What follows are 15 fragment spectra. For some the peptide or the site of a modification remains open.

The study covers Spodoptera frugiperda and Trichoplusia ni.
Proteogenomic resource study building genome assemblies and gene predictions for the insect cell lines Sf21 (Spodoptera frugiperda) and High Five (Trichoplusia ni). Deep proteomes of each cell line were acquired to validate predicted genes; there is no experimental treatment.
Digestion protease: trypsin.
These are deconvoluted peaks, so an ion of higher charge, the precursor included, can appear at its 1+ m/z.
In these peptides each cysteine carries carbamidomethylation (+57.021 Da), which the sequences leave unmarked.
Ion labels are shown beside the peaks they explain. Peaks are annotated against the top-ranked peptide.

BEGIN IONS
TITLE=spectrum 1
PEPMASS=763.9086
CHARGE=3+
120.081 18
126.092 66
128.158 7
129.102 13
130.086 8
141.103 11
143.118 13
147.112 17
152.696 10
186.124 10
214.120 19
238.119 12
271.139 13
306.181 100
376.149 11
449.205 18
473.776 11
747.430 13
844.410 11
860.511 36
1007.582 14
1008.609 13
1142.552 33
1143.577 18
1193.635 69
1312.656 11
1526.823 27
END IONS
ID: no confident match
Precursor neutral mass: 2288.704 Da

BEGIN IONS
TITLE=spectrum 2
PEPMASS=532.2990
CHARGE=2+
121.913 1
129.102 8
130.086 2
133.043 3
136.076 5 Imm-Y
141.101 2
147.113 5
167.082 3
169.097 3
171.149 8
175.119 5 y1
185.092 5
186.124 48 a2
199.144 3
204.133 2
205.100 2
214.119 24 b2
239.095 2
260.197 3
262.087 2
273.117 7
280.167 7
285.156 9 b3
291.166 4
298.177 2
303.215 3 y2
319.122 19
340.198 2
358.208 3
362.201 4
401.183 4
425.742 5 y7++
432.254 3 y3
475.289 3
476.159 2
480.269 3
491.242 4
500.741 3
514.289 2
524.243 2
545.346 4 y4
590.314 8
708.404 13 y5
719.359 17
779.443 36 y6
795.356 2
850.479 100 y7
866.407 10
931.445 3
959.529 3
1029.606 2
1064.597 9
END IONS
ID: NVAAYIEKR
Posterior probability: 0.98
Formula: C47H78N14O14
Precursor neutral mass: 1062.583 Da
Residues the ladder does not order: N1-V2

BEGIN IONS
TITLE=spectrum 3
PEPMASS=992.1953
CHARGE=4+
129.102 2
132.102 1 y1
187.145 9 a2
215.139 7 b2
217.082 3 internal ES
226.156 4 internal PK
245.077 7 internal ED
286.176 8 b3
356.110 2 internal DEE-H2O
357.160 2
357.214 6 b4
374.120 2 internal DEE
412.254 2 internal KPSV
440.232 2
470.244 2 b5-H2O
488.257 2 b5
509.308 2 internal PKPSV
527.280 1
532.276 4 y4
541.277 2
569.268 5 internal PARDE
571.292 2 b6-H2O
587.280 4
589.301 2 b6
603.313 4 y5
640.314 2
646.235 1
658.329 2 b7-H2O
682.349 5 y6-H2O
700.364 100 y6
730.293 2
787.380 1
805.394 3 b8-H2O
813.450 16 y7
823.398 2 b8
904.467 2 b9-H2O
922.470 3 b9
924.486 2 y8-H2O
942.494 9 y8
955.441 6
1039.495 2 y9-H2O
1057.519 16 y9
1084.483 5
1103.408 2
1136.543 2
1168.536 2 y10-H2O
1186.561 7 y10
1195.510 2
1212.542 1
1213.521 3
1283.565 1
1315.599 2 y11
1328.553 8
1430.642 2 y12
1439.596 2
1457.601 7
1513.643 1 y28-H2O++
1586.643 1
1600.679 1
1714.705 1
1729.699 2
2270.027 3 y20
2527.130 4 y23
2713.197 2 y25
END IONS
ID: TLAAMTSFVESDGEGAEPKPSVSEDDEEDELPARDEL
Posterior probability: 0.99
Formula: C165H257N41O70S
Precursor neutral mass: 3964.752 Da
Residues the ladder does not order: T1-L2, S7-F8, E10-D12, G13-E14, G15-E17, P18-D25, R34-E36

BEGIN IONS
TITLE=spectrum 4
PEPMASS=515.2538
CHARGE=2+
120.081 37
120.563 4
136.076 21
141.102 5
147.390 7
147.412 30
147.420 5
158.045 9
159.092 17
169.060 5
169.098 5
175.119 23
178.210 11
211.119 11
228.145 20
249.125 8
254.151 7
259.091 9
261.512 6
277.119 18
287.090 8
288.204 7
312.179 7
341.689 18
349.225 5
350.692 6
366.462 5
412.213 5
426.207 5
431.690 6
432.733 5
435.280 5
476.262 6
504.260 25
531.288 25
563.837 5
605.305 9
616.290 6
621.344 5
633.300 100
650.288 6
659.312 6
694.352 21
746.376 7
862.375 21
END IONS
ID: unknown
Precursor neutral mass: 1028.493 Da

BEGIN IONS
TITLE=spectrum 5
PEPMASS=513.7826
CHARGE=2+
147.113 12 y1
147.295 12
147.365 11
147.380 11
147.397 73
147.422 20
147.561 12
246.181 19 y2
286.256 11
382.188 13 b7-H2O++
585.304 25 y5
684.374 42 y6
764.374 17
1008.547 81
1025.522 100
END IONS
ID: QTIVSHDVK
Posterior probability: 0.90
Formula: C44H75N13O15
Precursor neutral mass: 1025.551 Da
Residues the ladder does not order: Q1-I3, S5-D7

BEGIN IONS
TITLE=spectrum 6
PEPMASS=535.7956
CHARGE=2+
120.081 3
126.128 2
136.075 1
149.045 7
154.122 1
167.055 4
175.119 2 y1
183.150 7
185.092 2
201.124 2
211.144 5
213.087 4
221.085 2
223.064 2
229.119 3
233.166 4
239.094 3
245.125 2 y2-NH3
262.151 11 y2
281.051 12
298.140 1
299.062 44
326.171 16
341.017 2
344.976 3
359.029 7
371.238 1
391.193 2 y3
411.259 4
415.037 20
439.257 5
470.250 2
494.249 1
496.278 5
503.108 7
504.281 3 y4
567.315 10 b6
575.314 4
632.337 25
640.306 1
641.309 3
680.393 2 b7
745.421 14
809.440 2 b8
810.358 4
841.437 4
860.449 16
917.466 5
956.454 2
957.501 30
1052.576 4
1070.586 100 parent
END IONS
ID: (-17.03)-QALSAIIESR
Posterior probability: 0.35
Alternative assignments: something else (confidence 0.65)
Precursor neutral mass: 1069.577 Da

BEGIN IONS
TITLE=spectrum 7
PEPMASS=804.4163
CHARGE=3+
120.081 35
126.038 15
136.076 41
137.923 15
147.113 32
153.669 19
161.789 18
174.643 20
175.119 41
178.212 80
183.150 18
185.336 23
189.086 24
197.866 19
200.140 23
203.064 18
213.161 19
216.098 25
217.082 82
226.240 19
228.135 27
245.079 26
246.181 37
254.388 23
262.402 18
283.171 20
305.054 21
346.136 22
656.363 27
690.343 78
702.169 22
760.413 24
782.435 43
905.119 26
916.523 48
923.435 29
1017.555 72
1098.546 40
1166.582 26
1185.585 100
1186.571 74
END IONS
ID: none found
Precursor neutral mass: 2410.227 Da

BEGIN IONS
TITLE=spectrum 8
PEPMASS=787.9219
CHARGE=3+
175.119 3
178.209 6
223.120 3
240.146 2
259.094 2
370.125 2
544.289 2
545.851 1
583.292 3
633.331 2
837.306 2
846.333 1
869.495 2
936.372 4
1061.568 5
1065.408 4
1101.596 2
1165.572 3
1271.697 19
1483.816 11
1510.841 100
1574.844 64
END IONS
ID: not identified
Precursor neutral mass: 2360.744 Da

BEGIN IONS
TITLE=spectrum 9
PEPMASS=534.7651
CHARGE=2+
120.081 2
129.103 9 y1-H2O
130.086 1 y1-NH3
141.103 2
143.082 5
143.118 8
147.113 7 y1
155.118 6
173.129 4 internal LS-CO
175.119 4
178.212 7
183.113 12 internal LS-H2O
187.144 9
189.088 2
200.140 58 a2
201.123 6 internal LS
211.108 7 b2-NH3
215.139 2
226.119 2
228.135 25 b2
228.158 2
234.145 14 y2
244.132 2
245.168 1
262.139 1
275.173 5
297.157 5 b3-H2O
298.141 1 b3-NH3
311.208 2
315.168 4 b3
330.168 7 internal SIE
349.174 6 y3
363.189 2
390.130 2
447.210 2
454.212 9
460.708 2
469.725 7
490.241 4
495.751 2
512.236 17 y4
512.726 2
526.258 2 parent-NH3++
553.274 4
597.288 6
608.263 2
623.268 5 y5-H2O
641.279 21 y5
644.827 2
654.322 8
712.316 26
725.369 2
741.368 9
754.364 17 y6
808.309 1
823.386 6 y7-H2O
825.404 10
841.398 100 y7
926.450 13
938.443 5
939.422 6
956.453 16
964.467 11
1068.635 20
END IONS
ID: NLSIEYDSK
Posterior probability: 0.99
Formula: C46H73N11O18
Precursor neutral mass: 1067.516 Da
Residues the ladder does not order: N1-L2

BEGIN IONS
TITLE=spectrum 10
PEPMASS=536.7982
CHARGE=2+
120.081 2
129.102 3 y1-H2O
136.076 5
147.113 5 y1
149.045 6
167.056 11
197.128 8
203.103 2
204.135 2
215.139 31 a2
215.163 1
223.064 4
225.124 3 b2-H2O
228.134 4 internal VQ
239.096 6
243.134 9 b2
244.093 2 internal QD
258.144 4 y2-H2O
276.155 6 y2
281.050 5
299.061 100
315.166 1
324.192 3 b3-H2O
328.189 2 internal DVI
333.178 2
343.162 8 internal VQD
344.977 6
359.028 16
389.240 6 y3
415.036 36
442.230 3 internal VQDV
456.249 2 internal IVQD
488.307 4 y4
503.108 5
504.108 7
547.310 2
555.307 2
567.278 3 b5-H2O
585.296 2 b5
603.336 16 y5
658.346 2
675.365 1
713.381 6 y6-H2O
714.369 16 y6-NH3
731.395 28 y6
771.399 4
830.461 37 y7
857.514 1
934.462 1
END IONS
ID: EIVQDVIEK
Posterior probability: 0.99
Formula: C47H81N11O17
Precursor neutral mass: 1071.582 Da
Residues the ladder does not order: E1-I2

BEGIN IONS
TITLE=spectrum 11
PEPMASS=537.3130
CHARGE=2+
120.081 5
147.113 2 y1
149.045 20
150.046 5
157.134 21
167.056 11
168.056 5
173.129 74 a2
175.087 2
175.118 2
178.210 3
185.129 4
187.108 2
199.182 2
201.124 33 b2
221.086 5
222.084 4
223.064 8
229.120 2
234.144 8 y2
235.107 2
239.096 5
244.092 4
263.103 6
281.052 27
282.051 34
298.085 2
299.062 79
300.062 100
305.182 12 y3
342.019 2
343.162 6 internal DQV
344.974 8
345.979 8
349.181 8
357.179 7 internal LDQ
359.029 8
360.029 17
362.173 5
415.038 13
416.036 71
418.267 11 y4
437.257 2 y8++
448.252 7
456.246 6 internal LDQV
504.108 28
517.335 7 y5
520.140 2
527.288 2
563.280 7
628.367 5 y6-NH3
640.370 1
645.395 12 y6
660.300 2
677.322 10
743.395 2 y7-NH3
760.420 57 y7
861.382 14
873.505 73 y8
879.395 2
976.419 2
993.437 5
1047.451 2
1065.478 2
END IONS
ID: SLLDQVLASK
Posterior probability: 0.99
Formula: C47H84N12O16
Precursor neutral mass: 1072.611 Da
Residues the ladder does not order: S1-L2

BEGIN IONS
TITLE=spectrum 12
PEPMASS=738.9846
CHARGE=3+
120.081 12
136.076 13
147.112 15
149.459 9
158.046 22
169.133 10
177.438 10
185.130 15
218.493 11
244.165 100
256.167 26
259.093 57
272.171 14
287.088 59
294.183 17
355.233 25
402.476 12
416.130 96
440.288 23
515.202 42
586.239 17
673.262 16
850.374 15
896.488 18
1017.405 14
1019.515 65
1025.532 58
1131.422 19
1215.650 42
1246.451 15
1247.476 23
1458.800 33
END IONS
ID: unidentified
Precursor neutral mass: 2213.932 Da

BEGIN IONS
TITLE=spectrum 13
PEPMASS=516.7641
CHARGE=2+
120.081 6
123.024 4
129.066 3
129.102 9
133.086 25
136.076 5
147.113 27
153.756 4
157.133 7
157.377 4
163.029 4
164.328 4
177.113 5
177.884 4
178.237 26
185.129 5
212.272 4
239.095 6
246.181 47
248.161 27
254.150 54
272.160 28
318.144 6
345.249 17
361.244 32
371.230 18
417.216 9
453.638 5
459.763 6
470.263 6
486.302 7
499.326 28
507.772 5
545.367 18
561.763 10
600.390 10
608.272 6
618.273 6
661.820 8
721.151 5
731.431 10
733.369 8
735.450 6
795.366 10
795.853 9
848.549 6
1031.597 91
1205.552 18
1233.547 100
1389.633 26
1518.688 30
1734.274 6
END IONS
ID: no reliable match
Precursor neutral mass: 1031.514 Da

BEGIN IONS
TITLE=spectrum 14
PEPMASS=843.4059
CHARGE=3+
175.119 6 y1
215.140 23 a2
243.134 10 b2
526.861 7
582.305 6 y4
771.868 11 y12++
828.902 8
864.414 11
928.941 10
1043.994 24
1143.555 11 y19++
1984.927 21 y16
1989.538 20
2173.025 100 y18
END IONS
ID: ELLSTEEALHDENPPRDLMYR
Posterior probability: 0.90
Formula: C108H170N30O38S
Precursor neutral mass: 2527.196 Da
Residues the ladder does not order: E1-L2, S4-T5, E6-L9, H10-D17, L18-Y20

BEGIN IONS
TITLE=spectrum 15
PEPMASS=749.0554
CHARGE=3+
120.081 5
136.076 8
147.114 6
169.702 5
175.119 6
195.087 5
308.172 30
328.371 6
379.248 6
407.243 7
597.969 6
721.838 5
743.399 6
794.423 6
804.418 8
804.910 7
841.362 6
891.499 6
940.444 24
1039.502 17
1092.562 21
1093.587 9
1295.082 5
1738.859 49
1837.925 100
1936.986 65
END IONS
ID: no reliable match
Precursor neutral mass: 2244.144 Da